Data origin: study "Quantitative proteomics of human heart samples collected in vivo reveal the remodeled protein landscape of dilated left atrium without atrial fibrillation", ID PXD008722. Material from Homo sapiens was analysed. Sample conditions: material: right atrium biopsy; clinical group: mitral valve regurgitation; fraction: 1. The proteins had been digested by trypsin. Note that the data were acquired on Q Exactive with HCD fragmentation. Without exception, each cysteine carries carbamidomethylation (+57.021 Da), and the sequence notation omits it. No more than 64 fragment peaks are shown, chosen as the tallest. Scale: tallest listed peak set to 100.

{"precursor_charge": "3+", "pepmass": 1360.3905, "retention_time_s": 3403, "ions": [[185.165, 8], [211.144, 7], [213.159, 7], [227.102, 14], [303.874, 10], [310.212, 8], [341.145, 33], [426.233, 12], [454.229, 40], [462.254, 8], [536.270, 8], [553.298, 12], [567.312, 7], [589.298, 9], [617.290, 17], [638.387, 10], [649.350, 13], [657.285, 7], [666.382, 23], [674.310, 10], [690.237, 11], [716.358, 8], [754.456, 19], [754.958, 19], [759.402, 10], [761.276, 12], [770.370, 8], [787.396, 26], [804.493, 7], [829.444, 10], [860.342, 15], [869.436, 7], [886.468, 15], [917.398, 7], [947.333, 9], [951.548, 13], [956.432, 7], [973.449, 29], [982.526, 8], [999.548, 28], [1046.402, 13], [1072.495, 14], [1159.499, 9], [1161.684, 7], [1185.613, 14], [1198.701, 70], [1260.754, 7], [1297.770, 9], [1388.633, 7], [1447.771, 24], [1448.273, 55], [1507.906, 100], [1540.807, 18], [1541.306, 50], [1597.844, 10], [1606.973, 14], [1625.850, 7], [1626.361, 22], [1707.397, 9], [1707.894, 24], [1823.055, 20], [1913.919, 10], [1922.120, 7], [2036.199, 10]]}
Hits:
  VLPENIYGIGEPCETSDAVLVSEVPLVPAKLEVVDVTK - 90%
Modifications: only the fixed ones
Elemental formula: C183H300N42O60S
Matched intensity: 73%
Bond coverage: 15 of 37
Species: Homo sapiens
Measured neutral mass: 4078.150 Da
Residues the ladder does not order: V1-L2, E4-N5, G10-E11, P12-L20, S22-E23, P25-L26, P28-V34, D35-K38
Labelled peaks:
* 1507.906 = y14
* 1198.701 = y11
* 1448.273 = y27++ M+1
* 1541.306 = y29++ M+1
* 454.229 = LPEN internal
* 341.145 = PEN internal
* 999.548 = b9
* 1447.771 = y27++
* 1707.894 = y32++ M+1
* 666.382 = b6
* 1626.361 = y31++ M+1
* 1823.055 = y17
* 754.958 = y14++ M+1
* 754.456 = y14++
* 1540.807 = y29++
* 617.290 = PENIY internal
* 886.468 = b8
* 1185.613 = b11
* 1606.973 = y15
* 227.102 = PE internal
* 649.350 = b6-NH3
* 553.298 = b5
* 690.237 = PCETSD internal
* 829.444 = b7
* 674.310 = PENIYG internal
* 638.387 = a6
* 1297.770 = y12
* 1707.397 = y32++
* 462.254 = y4
* 982.526 = b9-NH3
* 310.212 = b3
* 536.270 = b5-NH3
* 185.165 = a2
* 213.159 = b2
* 869.436 = b8-NH3
* 211.144 = LP internal
* 1625.850 = y31++
* 1922.120 = y18